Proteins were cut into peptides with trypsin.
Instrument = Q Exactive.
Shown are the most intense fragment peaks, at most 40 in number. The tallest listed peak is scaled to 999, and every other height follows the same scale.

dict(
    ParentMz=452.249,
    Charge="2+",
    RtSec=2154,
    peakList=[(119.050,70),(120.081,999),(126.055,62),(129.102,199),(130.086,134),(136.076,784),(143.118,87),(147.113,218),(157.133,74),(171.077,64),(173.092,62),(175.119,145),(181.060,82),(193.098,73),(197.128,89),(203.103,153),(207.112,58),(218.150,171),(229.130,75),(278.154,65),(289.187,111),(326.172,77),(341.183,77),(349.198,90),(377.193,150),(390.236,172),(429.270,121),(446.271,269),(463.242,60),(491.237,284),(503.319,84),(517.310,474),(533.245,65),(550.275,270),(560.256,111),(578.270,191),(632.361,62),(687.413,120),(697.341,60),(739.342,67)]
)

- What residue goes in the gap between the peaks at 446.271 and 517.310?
  The gap amounts to 71.039; the matching residue is alanine (A) at residue mass 71.037.

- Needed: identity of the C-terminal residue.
  Arginine [R].

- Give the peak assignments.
  175.119 [y1] | 229.130 [y2-NH3] | 446.271 [y4] | 517.310 [y5] | 687.413 [y7]

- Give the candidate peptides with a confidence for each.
  * ESGLASLAR - high, 99%
Likely also present: RGYNSFEITAAK [z=3] - 147.113 [y1] | 218.150 [y2] | 289.187 [y3] | 377.193 [b3] | 390.236 [y4] | 491.237 [b4] | 503.319 [y5] | 578.270 [b5] | 632.361 [y6]